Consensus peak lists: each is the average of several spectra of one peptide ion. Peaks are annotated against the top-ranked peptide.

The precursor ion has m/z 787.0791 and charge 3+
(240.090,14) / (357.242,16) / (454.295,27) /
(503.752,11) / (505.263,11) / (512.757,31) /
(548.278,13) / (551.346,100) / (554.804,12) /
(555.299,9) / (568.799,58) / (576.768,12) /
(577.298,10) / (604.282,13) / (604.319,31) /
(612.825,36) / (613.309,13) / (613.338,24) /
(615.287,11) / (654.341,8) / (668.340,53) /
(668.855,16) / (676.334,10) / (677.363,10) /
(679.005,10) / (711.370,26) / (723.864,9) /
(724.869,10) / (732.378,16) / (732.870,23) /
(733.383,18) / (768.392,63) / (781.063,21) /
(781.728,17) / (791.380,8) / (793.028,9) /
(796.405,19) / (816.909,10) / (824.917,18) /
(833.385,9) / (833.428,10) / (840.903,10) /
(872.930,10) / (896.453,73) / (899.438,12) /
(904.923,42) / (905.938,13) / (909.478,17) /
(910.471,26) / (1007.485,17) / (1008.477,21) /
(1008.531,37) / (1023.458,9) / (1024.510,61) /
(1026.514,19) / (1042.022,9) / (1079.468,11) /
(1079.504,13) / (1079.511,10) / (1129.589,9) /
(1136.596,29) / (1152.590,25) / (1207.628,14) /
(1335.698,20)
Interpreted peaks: y(3) +PLK at 357.242, y(4) +P at 454.295, y(5) +P at 551.346, y(6) +C[Carbamidomethyl] at 711.370, y(7) +G at 768.392, y(8) +Q at 896.453, y(9) +Q at 1024.510, y(9)²⁺ at 512.757, y(12)²⁺ +QAQ at 676.334, y(19)²⁺ at 1042.022, b(8) at 909.478, b(9) +V at 1008.531, b(10) +Q at 1136.596, b(10)²⁺ at 568.799, b(11) +A at 1207.628, b(11)²⁺ at 604.319, b(12) +Q at 1335.698, b(12)²⁺ at 668.340, b(13)²⁺ +Q at 732.378, b(14)²⁺ +Q at 796.405, b(15)²⁺ +G at 824.917, b(16)²⁺ +C[Carbamidomethyl] at 904.923, y(9)-NH3 at 1007.485, y(16)-NH3²⁺ at 872.930, b(6)-H2O at 677.363, b(13)-NH3²⁺ at 723.864, prec-H2O³⁺ at 781.063, b(13)²⁺ isotope at 732.870, b(13)²⁺ 2nd isotope at 733.383, y(9)-NH3 isotope at 1008.477
Interpretation: YLAIHPDVVQAQQQGC[Carbamidomethyl]PPPLK (99%)
Chemical formula: C106H167N29O30S; Calculated mass: 2358.2154 Da; Backbone bonds with an ion: 12 of 20

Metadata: The material is from Zea mays. MS2 fragmentation method: CID.